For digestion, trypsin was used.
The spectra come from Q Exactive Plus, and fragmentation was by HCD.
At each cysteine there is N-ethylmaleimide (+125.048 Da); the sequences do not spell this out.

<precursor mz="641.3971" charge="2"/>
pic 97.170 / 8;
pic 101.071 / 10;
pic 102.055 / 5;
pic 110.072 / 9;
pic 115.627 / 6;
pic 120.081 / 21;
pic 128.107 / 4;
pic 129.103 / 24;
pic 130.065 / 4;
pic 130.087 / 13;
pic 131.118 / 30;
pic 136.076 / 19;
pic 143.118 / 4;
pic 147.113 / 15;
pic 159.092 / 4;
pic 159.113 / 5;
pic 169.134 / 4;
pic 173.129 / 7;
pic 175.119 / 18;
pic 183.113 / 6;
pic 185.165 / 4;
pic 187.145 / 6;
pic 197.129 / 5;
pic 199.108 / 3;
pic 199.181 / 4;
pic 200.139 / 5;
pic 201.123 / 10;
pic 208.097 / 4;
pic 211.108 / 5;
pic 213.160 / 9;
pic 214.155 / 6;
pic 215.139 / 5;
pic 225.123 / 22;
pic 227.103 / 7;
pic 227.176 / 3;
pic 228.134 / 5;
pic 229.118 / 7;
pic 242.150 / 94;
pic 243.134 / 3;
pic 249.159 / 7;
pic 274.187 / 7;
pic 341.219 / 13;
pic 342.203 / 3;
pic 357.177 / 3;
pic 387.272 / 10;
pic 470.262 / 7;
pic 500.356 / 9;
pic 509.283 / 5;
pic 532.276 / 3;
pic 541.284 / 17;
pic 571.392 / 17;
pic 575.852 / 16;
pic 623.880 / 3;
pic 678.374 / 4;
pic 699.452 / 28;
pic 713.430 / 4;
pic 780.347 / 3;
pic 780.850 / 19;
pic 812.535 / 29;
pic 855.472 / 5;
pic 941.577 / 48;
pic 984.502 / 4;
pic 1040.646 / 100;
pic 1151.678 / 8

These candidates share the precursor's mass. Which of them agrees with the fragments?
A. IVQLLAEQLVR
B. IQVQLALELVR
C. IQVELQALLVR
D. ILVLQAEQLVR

C, namely IQVELQALLVR. For the b and y ions, the match counts are 6 for A, 7 for B, 12 for C and 4 for D.

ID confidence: 99%
Assignments: 1040.646 y9 | 242.150 b2 | 941.577 y8 | 812.535 y7 | 699.452 y6 | 225.123 b2-NH3 | 175.119 y1 | 571.392 y5 | 575.852 y10-H2O^2 | 341.219 b3 | 101.071 imm. Q | 201.123 int(VE-CO) | 387.272 y3 | 213.160 int(LV) | 500.356 y4 | 1151.678 y10-NH3 | 470.262 b4 | 274.187 y2 | 229.118 int(VE) | 214.155 a2 | 228.134 int(QV) | 200.139 int(QV-CO) | 215.139 int(EL-CO) | 102.055 imm. E | 211.108 int(VE-H2O) | 185.165 int(LV-CO) | 199.181 int(LL-CO) | 357.177 int(QVE) | 227.176 int(LL) | 243.134 int(EL) | 342.203 int(VEL)